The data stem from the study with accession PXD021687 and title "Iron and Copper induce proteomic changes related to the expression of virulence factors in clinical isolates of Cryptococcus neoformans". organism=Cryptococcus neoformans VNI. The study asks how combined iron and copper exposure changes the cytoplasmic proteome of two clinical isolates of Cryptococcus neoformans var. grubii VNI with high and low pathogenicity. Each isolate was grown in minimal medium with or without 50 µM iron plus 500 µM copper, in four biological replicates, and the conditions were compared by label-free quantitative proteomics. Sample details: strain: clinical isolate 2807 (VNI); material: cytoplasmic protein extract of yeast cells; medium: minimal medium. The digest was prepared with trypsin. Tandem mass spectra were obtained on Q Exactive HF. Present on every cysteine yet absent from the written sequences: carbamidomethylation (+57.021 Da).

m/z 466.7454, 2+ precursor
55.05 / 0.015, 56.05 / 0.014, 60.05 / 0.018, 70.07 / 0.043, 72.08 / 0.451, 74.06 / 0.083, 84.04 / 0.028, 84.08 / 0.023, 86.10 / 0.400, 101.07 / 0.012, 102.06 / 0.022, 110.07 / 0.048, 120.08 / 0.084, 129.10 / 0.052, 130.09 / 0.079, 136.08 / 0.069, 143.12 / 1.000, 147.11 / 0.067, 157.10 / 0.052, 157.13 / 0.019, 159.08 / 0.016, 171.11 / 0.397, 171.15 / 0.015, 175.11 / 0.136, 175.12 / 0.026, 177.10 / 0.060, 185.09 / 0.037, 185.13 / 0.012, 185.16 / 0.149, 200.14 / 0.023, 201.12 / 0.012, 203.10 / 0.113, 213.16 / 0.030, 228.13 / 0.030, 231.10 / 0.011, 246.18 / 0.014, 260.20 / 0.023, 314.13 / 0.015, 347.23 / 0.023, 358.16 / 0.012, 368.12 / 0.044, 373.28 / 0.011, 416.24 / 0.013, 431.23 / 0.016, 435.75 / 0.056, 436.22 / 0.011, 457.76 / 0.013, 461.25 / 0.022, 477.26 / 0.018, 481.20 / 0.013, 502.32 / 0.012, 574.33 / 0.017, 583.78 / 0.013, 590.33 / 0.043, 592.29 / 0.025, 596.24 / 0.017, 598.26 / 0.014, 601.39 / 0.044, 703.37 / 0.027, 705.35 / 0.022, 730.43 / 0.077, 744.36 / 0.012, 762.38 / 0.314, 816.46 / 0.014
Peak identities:
147.11	y(1) +K
246.18	y(2) +V
347.23	y(3) +T
590.33	y(5) +GW
705.35	y(6) +N[Deamidated]
762.38	y(7) +G
431.23	y(8)²⁺ +V
171.11	b(2) +AV
228.13	b(3) +G
129.10	y(1)-H2O
130.09	y(1)-NH3
744.36	y(7)-H2O
143.12	a(2)
200.14	a(3)
157.10	VG internal
201.12	TV internal
72.08	imm. V
74.06	imm. T
84.08	imm. K-NH3
Possible peptides:
1) AVGN[Deamidated]GWTVK 0.99
Modifications: deamidation on N4 | Chemical formula: C42H65N11O13 | Theoretical neutral mass: 931.4763 Da | Matched intensity: 59% | Backbone bonds with an ion: 7 of 8 | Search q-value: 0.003 | Protein: Chitin deacetylase 3 (CDA3, P82476) | Position in protein: 306-314 | Protein's organism: Cryptococcus neoformans | Neutral mass: 931.476 Da | Residues the ladder does not order: G5-W6